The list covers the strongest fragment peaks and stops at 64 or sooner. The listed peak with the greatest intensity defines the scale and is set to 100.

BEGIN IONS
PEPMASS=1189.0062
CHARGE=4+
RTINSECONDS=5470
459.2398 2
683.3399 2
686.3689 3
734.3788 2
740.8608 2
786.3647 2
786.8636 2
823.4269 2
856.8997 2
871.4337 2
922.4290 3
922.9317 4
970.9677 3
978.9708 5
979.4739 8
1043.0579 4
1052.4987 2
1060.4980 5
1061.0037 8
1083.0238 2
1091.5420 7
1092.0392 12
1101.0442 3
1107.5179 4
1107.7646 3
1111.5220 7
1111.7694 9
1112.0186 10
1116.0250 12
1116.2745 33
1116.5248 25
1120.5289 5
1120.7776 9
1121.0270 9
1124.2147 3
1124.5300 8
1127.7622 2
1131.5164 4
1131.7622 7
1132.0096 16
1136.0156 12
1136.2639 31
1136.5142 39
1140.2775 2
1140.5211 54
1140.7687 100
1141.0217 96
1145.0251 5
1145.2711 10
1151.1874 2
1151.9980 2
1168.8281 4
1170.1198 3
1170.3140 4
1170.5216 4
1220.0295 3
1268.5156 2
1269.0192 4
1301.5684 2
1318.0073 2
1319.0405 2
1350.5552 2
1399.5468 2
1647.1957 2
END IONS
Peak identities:
* 459.2398 = b2
* 683.3399 = b10^2
* 686.3689 = b4
* 734.3788 = y7
* 786.3647 = y14^2
* 786.8636 = y14^2 M+1
* 823.4269 = b5
* 856.8997 = b13-17^2
* 871.4337 = y8
* 922.4290 = b14^2
* 922.9317 = b14^2 M+1
* 978.9708 = b15^2
* 979.4739 = b15^2 M+1
* 1060.4980 = b16^2
* 1061.0037 = b16^2 M+1
* 1120.5289 = b8-18
* 1268.5156 = y22-98^2
* 1269.0192 = y22-98^2 M+1
Sequence: (tmt)-NDNIHNNSNINSYNIYPHS(ph)DIS(ph)S(ph)VAHDEFTHSSASINR [tentative]; (tmt)-NDNIHNNSNINSYNIYPHS(ph)DISS(ph)VAHDEFT(ph)HSSASINR [speculative]; (tmt)-NDNIHNNSNINSYNIYPHS(ph)DIS(ph)SVAHDEFT(ph)HSSASINR [speculative]; (tmt)-NDNIHNNSNINSYNIYPHSDIS(ph)S(ph)VAHDEFT(ph)HSSASINR [speculative]
The fragments leave the site open.

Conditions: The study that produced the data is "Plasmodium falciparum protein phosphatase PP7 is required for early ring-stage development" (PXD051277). The material is from Plasmodium falciparum 3D7. Sample conditions: strain: 3D7 DiCre PP7-HA:loxP; material: schizonts (saponin-lysed parasite pellet); medium: RPMI 1640 with Albumax II in human erythrocytes; extract: SMOAC phosphopeptide enrichment, basic reversed-phase fractionation; tmt channels: vehicle (DMSO) vs rapamycin-induced PP7 disruption, 5 each; fraction: fraction 4. The sample was digested using trypsin. Instrument used: Orbitrap Eclipse. Fragmentation used: CID.